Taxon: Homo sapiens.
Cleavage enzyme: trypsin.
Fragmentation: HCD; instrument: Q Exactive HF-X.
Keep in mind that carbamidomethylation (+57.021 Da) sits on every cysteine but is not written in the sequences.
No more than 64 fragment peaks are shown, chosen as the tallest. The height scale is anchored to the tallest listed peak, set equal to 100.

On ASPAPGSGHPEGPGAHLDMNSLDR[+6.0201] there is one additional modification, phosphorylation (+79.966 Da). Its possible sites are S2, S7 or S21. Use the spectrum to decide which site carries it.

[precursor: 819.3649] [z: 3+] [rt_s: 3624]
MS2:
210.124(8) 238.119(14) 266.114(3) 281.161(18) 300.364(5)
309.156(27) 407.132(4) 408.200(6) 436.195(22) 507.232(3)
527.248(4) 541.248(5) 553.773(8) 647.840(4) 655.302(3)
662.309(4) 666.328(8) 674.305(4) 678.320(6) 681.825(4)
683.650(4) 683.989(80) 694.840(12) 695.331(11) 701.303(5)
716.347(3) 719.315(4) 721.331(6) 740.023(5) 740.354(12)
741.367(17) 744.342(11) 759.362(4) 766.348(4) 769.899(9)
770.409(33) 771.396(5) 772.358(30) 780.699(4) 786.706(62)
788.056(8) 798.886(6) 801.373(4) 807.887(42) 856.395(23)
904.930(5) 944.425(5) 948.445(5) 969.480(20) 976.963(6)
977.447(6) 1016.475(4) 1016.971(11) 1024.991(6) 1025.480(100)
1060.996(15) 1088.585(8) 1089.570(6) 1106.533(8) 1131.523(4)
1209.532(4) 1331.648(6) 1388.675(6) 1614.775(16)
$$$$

Judged by y19^2 at 976.963, y20^2 at 1025.480 and y21^2 at 1060.996, the fit is to S2 and not to S7. A fit to y15^2 at 807.887, y7 at 856.395 and y20^2 at 1025.480 is obtained with S2 and not with S21. The position is S2, as in AS[+79.9663]PAPGSGHPEGPGAHLDMNSLDR[+6.0201].

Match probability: 0.99
Annotated peaks:
1025.48,y20^2
786.71,precursor-98^3
807.89,y15^2
309.16,b4-98
856.40,y7
436.20,int PGSGH
969.48,y8
741.37,y6
1614.78,y15
1061.00,y21^2
238.12,b3-98
740.35,y22^3 iso1
694.84,y13^2
1016.97,y20-17^2
744.34,b9-98
666.33,y12^2
553.77,y9^2
1106.53,y9
976.96,y19^2
1388.68,y13
798.89,y15-18^2
1331.65,y12
740.02,y22^3
904.93,y17^2
948.45,y18^2
1016.48,y20-18^2
407.13,b4
759.36,y14^2